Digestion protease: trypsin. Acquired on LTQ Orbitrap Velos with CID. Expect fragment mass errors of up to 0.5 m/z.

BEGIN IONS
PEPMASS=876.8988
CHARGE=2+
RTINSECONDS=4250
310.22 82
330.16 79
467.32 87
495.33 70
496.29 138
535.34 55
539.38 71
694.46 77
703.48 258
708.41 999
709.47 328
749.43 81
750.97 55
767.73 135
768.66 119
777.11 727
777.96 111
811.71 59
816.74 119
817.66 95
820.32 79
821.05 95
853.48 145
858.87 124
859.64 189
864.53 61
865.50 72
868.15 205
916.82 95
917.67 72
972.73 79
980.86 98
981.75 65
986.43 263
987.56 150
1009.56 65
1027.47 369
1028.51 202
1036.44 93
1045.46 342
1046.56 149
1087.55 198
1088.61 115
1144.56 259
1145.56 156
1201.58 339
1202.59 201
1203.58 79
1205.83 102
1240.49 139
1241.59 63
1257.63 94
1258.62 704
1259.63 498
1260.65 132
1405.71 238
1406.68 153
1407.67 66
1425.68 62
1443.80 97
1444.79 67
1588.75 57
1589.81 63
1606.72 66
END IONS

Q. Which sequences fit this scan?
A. ISFFGGGTDYPDWYK [confident, 99%]

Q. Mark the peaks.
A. 310.22 y2+ | 330.16 b3-H2O+ | 467.32 a4+ | 495.33 b4+ | 496.29 y3+ | 694.46 y12-H2O++ | 703.48 y12++ | 708.41 y5+ | 709.47 y5+ isotope | 749.43 b8-H2O+ | 777.11 y13++ | 820.32 y14++ | 853.48 y6-H2O+ | 864.53 b9-H2O+ | 865.50 b9-NH3+ | 868.15 parent-H2O++ | 986.43 y7+ | 987.56 y7+ isotope | 1027.47 b10-H2O+ | 1028.51 b10-H2O+ isotope | 1045.46 b10+ | 1046.56 b10+ isotope | 1087.55 y8+ | 1088.61 y8+ isotope | 1144.56 y9+ | 1145.56 y9+ isotope | 1201.58 y10+ | 1202.59 y10+ isotope | 1257.63 b12+ | 1258.62 y11+ | 1259.63 y11+ isotope | 1405.71 y12+ | 1406.68 y12+ isotope | 1425.68 b13-H2O+ | 1443.80 b13+ | 1444.79 b13+ isotope | 1588.75 b14-H2O+ | 1589.81 b14-NH3+ | 1606.72 b14+

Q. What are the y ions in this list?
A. y2, y3, y5, y7, y8, y9, y10, y11, y12, y13 and y14.

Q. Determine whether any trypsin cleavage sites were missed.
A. Count: 0.